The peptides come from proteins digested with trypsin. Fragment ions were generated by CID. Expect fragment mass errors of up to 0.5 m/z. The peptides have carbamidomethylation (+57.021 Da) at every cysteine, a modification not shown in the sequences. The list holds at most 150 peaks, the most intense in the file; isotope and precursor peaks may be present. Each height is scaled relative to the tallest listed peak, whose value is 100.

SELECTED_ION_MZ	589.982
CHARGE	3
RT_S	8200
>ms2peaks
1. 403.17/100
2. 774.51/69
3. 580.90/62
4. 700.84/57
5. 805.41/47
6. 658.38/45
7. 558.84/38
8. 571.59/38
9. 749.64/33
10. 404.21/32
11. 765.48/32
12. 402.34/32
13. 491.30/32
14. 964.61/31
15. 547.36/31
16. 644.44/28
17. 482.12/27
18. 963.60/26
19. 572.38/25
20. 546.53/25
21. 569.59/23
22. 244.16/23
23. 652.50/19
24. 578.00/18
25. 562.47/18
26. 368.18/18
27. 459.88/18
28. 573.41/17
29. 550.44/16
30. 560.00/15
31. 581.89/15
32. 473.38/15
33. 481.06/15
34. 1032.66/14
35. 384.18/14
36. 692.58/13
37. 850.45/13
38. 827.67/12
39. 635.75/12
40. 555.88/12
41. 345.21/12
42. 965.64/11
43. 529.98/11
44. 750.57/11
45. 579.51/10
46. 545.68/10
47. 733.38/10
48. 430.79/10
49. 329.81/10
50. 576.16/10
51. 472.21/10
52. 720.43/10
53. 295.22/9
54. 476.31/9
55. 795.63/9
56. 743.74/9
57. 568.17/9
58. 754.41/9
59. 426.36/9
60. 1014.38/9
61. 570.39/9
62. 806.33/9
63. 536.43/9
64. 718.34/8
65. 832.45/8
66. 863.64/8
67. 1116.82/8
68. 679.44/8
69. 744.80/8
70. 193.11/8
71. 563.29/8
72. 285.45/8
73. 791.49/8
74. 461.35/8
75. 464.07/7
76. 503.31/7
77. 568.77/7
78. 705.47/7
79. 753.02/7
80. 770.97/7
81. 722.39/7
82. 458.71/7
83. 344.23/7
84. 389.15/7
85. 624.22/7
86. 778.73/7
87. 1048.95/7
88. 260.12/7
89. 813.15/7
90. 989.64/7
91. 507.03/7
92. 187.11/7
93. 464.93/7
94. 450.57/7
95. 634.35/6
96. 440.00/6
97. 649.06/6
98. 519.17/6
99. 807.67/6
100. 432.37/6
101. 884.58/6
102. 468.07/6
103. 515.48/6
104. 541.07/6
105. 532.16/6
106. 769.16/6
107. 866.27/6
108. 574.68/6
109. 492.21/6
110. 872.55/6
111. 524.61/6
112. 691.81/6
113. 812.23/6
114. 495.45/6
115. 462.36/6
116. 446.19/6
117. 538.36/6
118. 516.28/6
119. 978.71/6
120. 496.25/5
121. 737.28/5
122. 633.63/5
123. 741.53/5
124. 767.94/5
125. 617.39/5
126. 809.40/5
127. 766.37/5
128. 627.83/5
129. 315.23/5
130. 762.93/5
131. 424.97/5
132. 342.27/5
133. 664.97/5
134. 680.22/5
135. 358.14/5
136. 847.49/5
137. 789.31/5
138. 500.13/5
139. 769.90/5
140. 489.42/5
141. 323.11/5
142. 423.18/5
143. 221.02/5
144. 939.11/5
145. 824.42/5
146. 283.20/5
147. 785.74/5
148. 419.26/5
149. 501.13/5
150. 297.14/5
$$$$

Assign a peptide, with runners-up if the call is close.
  GYFIK[Carbamyl]PTIFADLDPK (fairly confident, 90%)

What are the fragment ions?
193.11 a(2); 244.16 y(2); 329.81 y(6)²⁺; 368.18 b(3); 403.17 y(7)²⁺; 459.88 y(8)²⁺; 472.21 y(4); 473.38 b(8)-H2O²⁺; 555.88 b(9)²⁺; 558.84 y(10)²⁺; 634.35 b(5)-H2O; 644.44 y(11)²⁺; 652.50 b(5); 658.38 y(6); 700.84 y(12)²⁺; 774.51 y(13)²⁺; 805.41 y(7); 806.33 y(7)+i; 832.45 b(7)-H2O; 850.45 b(7); 963.60 b(8)

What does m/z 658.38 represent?
At m/z 658.38 the ion is y(6), which denotes the last 6 residues (ADLDPK), charge 1+.

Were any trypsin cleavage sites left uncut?
Zero.

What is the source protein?
1-pyrroline-5-carboxylate dehydrogenase 2 (putC, P94391), residues 395 to 409.